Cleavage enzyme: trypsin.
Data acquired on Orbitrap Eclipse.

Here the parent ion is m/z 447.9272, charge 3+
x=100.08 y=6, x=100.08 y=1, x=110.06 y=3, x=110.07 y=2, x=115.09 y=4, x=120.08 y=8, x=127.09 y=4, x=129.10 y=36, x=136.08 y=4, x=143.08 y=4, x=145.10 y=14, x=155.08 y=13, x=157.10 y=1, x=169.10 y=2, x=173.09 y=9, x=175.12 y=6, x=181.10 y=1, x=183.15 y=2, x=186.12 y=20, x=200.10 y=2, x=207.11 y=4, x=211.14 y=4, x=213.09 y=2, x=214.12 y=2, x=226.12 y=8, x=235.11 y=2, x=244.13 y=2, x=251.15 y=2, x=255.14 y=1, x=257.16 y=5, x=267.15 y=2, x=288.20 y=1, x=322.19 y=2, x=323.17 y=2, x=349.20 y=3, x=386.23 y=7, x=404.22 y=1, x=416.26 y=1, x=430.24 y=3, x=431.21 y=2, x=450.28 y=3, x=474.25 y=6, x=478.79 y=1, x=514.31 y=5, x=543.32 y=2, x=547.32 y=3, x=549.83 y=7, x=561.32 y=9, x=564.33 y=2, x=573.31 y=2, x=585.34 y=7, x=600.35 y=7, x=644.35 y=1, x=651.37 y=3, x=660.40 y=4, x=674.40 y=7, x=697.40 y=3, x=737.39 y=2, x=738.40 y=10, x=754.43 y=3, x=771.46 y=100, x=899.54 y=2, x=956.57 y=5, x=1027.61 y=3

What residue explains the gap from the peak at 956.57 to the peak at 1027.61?
Difference 71.04, in line with alanine (A) (residue mass 71.04).

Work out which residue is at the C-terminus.
Arginine, written R.

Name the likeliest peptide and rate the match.
ATAAAGKPLIC[Carbamidomethyl]LR (99%)

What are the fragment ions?
175.12: y1, 288.20: y2, 561.32: y4, 674.40: y5, 771.46: y6, 386.23: y6^2+, 899.54: y7, 450.28: y7^2+, 956.57: y8, 478.79: y8^2+, 1027.61: y9, 514.31: y9^2+, 549.83: y10^2+, 585.34: y11^2+, 173.09: b2, 244.13: b3, 431.21: y3-NH3, 754.43: y6-NH3, 155.08: b2-H2O, 226.12: b3-H2O, 145.10: a2, 115.09: internal AA-CO, 143.08: internal AA, 183.15: internal PL-CO, 186.12: internal GK, 200.10: internal AAG, 211.14: internal PL, 214.12: internal AAA, 257.16: internal AGK

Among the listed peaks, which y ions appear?
y1, y2, y4, y5, y6, y7, y8, y9, y10 and y11.

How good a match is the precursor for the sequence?
The m/z should be 447.9272 in theory, so the error is -0.1 ppm.

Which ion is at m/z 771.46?
The peak at m/z 771.46 is assigned to y6, which represents the last 6 residues (PLICLR), charge 1+.

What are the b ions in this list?
b2 and b3.